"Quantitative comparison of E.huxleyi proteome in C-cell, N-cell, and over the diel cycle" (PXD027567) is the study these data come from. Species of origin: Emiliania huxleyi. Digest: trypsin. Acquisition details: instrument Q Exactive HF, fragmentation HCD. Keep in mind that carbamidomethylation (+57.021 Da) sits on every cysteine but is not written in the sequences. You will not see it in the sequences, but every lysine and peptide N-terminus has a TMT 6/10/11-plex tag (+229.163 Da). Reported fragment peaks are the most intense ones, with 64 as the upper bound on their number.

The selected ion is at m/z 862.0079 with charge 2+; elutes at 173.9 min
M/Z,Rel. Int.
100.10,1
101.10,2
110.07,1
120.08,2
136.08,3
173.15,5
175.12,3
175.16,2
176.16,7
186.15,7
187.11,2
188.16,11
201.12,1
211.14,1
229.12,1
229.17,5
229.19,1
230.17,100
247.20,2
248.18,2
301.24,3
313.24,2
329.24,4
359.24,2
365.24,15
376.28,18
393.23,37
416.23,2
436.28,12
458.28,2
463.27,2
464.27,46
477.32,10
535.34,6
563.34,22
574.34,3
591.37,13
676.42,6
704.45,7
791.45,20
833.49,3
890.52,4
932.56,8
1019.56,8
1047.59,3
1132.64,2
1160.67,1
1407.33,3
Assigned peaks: 376.28: y1; 477.32: y2; 591.37: y3; 704.45: y4; 833.49: y5; 932.56: y6; 1047.59: y7; 1160.67: y8; 393.23: b1; 464.27: b2; 563.34: b3; 676.42: b4; 791.45: b5; 890.52: b6; 1019.56: b7; 1132.64: b8; 574.34: y3-NH3; 365.24: a1; 436.28: a2; 535.34: a3; 201.12: internal LD-CO; 229.12: internal LD; 136.08: immonium Y; 230.17: cleaved tag
Candidates, best first: {"YAVLDVEINTK": "99%"}
Precursor error: +2.5 ppm; Intensity explained: 82%; Species: Emiliania huxleyi; Order not fixed by the main ion series: none